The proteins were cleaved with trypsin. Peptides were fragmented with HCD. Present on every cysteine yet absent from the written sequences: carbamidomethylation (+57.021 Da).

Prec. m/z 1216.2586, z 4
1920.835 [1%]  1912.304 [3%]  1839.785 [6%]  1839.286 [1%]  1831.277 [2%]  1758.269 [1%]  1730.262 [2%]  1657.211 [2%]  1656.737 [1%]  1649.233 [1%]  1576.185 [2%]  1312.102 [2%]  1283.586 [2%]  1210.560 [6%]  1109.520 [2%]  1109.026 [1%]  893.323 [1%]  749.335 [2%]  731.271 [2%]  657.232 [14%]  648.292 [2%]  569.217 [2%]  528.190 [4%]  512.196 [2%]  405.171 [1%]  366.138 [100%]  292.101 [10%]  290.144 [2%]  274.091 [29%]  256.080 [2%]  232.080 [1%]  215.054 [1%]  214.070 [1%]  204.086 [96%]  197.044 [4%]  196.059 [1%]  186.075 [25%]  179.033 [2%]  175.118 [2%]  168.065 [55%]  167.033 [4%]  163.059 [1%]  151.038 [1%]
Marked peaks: 168.065 -> HexNAc-2H2O, 175.118 -> y1, 186.075 -> HexNAc-H2O, 204.086 -> HexNAc, 290.144 -> y2, 366.138 -> HexHexNAc, 405.171 -> y3, 512.196 -> HexHexNAcFuc, 528.190 -> Hex2HexNAc, 648.292 -> y6, 749.335 -> y7, 1109.026 -> Y0²⁺, 1109.520 -> Y0²⁺ iso1, 1210.560 -> Y1²⁺, 1283.586 -> Y1+Fuc²⁺, 1312.102 -> Y2²⁺
Interpretation: SLGSGGSVSQLFSNFTGSVDDR, glycosylated (about 2645 Da of glycan, composition uncertain) - 0.90